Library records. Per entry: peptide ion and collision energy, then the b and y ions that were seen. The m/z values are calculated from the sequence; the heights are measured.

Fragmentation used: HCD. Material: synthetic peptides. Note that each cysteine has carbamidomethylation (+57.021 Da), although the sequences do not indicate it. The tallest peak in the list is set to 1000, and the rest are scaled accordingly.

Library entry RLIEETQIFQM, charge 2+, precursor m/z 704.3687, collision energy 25
150.06  50 <y1>, 278.12  260 <y2>, 383.28  40 <b3>, 425.19  220 <y3>, 435.74  90 <b7^2>
492.28  210 <b8^2>, 512.32  20 <b4>, 538.27  30 <y4>, 565.81  140 <b9^2>, 629.84  40 <b10^2>
641.36  40 <b5>, 742.41  60 <b6>, 870.47  460 <b7>, 983.55  1000 <b8>, 1130.62  620 <b9>
1258.68  70 <b10>

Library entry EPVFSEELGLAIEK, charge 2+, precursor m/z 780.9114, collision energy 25
147.11  70 <y1>, 227.10  60 <b2>, 276.16  230 <y2>, 326.17  60 <b3>, 389.24  170 <y3>
460.28  280 <y4>, 473.24  70 <b4>, 560.27  30 <b5>, 573.36  80 <y5>, 618.33  200 <y11^2>
630.38  510 <y6>, 667.86  40 <y12^2>, 689.31  20 <b6>, 716.39  130 <y13^2>, 743.47  310 <y7>
818.36  20 <b7>, 872.51  360 <y8>, 931.44  20 <b8>, 988.46  20 <b9>, 1001.55  490 <y9>
1088.58  1000 <y10>, 1101.55  20 <b10>, 1172.58  30 <b11>, 1235.65  530 <y11>, 1285.67  10 <b12>
1334.72  120 <y12>

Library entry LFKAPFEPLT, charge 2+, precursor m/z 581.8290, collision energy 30
120.07  380 <y1>, 261.16  310 <b2>, 330.20  930 <y3>, 352.71  40 <b6^2>, 389.25  90 <b3>
417.23  200 <b7^2>, 451.75  120 <y8^2>, 459.24  40 <y4>, 460.29  380 <b4>, 465.76  730 <b8^2>
557.34  70 <b5>, 703.37  170 <y6>, 704.41  130 <b6>, 774.40  170 <y7>, 833.46  1000 <b7>
902.50  430 <y8>, 930.51  80 <b8>, 1043.59  100 <b9>, 1049.57  140 <y9>